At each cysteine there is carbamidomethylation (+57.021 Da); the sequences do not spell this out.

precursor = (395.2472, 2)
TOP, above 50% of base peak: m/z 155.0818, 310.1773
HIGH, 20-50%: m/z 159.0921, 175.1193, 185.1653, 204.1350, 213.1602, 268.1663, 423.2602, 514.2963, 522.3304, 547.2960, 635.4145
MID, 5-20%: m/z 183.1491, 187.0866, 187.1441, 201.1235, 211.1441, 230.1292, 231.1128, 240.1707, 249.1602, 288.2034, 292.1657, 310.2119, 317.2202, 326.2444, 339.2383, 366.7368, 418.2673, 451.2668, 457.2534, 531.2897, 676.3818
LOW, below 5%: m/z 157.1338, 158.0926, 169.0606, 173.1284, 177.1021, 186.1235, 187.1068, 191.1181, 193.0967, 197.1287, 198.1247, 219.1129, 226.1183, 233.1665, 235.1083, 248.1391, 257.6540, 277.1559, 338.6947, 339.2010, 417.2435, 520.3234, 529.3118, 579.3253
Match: GPLVIYK (99%)
Modified residues: none
Formula: C39H64N8O9
Calculated mass: 788.4796 Da
Error: +0.3 ppm
Bonds covered: 5 of 6
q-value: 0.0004
Neutral mass: 788.480 Da
Order taken from the database: Y6-K7
Assigned peaks: 310.1773 -> y2; 423.2602 -> y3; 522.3304 -> y4; 635.4145 -> y5; 366.7368 -> y6++; 155.0818 -> b2; 268.1663 -> b3; 292.1657 -> y2-H2O; 240.1707 -> a3; 183.1491 -> internal-PL-CO; 185.1653 -> internal-LV-CO; 211.1441 -> internal-PL; 213.1602 -> internal-LV; 249.1602 -> internal-IY-CO; 277.1559 -> internal-IY; 310.2119 -> internal-PLV; 326.2444 -> internal-LVI

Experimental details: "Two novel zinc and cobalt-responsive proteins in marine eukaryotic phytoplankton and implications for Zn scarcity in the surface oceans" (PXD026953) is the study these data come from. Conditions of this sample: organism: Thalassiosira pseudonana; strain: CCMP1335; material: whole cells; treatment: cobalt added (no zinc); time: log phase; medium: EDTA-buffered trace metal seawater medium. Proteins were cut into peptides with trypsin. Instrument = Q Exactive.